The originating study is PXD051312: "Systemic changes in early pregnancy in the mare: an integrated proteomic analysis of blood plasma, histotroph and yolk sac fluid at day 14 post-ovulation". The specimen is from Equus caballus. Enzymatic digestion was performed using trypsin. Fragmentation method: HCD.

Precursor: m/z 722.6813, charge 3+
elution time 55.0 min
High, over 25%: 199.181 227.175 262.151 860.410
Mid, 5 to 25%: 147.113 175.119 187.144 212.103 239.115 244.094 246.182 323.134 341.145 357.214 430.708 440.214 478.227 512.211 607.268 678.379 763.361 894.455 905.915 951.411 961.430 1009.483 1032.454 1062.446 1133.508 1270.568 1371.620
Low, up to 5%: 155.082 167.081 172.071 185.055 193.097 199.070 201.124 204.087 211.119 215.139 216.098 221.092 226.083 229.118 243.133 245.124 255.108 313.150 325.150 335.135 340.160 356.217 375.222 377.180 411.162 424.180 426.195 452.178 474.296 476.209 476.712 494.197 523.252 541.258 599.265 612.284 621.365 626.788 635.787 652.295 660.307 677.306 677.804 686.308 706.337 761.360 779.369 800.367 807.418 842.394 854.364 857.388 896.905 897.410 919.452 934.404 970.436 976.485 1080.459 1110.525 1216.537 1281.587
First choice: IIEPNEVTHTGDPGVETDSR
ID confidence: confident, 99%
Mods: none
Elemental formula: C90H144N26O36
Error: -0.7 ppm
Share of listed intensity explained: 77%
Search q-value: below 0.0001
Protein's organism: Equus caballus
Measured neutral mass: 2165.022 Da
Fragment annotation:
860.410 → y8
199.181 → a2
262.151 → y2
227.175 → b2
341.145 → int(EPN)
1133.508 → y11
905.915 → y17++
1270.568 → y12
1032.454 → y10
244.094 → int(NE)
607.268 → y5
478.227 → y4
212.103 → int(PN)
1371.620 → y13
175.119 → y1
961.430 → y18-H2O++
239.115 → int(TH)
323.134 → int(EPN-H2O)
763.361 → y7
440.214 → int(PNEV)
430.708 → y8++
897.410 → y17-H2O++ isotope
842.394 → y8-H2O
215.139 → int(IE-CO)
216.098 → int(NE-CO)
857.388 → y16++
155.082 → int(PG)
411.162 → int(HTGD)
229.118 → int(EV)
243.133 → int(IE)
377.180 → y3
896.905 → y17-H2O++
800.367 → y15++
626.788 → y12-H2O++
686.308 → y13++
677.804 → y13-H2O++ isotope
541.258 → int(PNEVT)
245.124 → y2-NH3
356.217 → b3
599.265 → int(PGVETD)
970.436 → y18++
706.337 → y6
340.160 → int(THT)
677.306 → y13-H2O++
201.124 → int(VT)
226.083 → int(NE-H2O)
635.787 → y12++
211.119 → int(TH-CO)
Probable co-eluting peptide: YGNTDSEGFVEVK, charge 2, m/z 722.83; its peaks: y1 147.113, b2 221.092, y2 246.182, b3 335.135, y3 375.222, y4 474.296, y5 621.365, y6 678.379, y8 894.455, y9 1009.483, y10 1110.525